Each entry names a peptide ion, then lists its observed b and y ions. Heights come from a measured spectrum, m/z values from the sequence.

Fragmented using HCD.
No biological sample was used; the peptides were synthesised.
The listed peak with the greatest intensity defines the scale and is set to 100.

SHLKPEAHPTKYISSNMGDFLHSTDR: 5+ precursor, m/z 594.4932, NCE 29
175.119 24 y1
225.098 3 b2
308.146 23 y5 2+
338.182 3 b3
364.688 7 y6 2+
391.194 6 y3
393.513 5 y10 3+
409.560 4 b11 3+
438.222 19 y7 2+
463.914 14 b12 3+
478.226 39 y4
495.736 10 y8 2+
501.609 9 b13 3+
524.246 100 y9 2+
530.619 6 b14 3+
589.767 71 y10 2+
597.644 7 b16 3+
613.836 11 b11 2+
615.284 49 y5
646.788 24 y11 2+
690.304 34 y12 2+
698.674 7 b19 3+
728.369 13 y6
733.820 25 y13 2+
790.362 8 y14 2+
795.425 6 b14 2+
838.941 7 b15 2+
875.437 8 y7
895.963 16 b16 2+
1047.485 10 y9
1047.507 10 b19 2+

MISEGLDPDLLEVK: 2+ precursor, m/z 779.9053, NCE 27
147.113 16 y1
245.132 51 b2
246.181 7 y2
332.164 18 b3
375.224 13 y3
461.206 9 b4
488.308 9 y4
518.228 9 b5
601.392 6 y5
631.312 8 b6
657.843 6 y12 2+
746.339 5 b7
813.472 91 y7
928.499 60 y8
1041.583 16 y9
1098.604 54 y10
1227.647 24 y11
1314.679 100 y12

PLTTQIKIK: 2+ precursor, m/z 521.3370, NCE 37
147.113 35 y1
211.144 76 b2
260.197 30 y2
312.192 21 b3
365.745 2 y6 2+
388.292 45 y3
391.742 1 b7 2+
413.239 5 b4
448.284 2 b8 2+
472.811 3 y8 2+
501.376 25 y4
541.298 20 b5
629.434 13 y5
654.382 12 b6
730.482 33 y6
782.477 4 b7
831.530 100 y7
895.561 2 b8
944.614 40 y8

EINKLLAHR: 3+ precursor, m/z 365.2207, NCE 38
156.593 12 y2 2+
175.119 99 y1
192.111 4 y3 2+
248.653 2 y4 2+
305.195 1 y5 2+
312.178 39 y2
356.224 8 b6 2+
357.177 1 b3
369.243 3 y6 2+
383.215 100 y3
426.264 1 y7 2+
485.272 1 b4
496.299 80 y4
598.356 3 b5
609.383 42 y5
737.478 3 y6
851.521 1 y7

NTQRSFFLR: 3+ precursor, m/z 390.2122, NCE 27
175.119 26 y1
216.098 6 b2
218.139 9 y3 2+
288.203 45 y2
291.674 1 y4 2+
294.148 1 b5 2+
413.240 25 y6 2+
435.271 86 y3
477.269 100 y7 2+
500.258 2 b4
527.793 87 y8 2+
582.340 11 y4
587.290 3 b5
669.372 13 y5
734.358 2 b6

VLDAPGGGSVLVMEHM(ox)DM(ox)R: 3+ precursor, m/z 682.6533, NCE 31
175.119 11 y1
213.160 53 b2
322.154 36 y2
328.187 100 b3
361.141 1 y5 2+
399.224 12 b4
496.277 3 b5
540.717 2 y8 2+
584.217 6 y4
597.259 4 y9 2+
646.793 2 y10 2+
690.309 3 y11 2+
718.820 2 y12 2+
721.276 13 y5
747.331 9 y13 2+
754.373 4 b9
775.842 15 y14 2+
824.368 82 y15 2+
850.318 10 y6
859.887 11 y16 2+
981.359 25 y7
1080.427 16 y8
1193.511 12 y9
1292.580 3 y10
1550.676 2 y14